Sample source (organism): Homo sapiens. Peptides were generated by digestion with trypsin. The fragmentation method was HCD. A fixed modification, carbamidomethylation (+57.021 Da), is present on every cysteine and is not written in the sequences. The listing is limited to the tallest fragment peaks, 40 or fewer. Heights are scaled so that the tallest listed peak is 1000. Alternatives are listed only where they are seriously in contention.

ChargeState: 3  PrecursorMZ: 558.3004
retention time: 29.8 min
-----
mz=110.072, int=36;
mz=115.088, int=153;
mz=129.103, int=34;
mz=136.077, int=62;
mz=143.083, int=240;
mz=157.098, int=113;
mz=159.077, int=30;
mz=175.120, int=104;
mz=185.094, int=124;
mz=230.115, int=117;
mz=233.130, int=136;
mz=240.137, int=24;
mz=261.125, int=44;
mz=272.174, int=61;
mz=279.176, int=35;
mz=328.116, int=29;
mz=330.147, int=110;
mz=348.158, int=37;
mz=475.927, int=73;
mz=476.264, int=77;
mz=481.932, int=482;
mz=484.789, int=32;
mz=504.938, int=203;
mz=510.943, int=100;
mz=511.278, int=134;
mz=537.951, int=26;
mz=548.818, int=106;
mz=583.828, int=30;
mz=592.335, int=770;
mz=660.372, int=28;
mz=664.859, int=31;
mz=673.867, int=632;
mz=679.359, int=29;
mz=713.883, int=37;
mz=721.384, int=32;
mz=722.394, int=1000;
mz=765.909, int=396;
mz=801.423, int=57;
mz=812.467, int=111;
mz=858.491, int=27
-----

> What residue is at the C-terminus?
Arginine (R)

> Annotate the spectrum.
y1 (175.120), y5++ (279.176), y8 (812.467), y9++ (484.789), y10++ (548.818), y11++ (592.335), y12++ (673.867), y13++ (722.394), y13+++ (481.932), y14++ (765.909), y14+++ (510.943), y15++ (801.423), b2 (143.083), b3 (230.115), y12-H2O++ (664.859), y13-NH3++ (713.883), a2 (115.088), SP-CO internal (157.098), AS internal (159.077), SP internal (185.094), PY-CO internal (233.130), PY internal (261.125), SPY-H2O internal (330.147), SPY internal (348.158), immonium Y (136.077), y14+++ M+1 (511.278)

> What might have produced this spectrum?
{"AASPYSQRPASPTAIR": 0.99}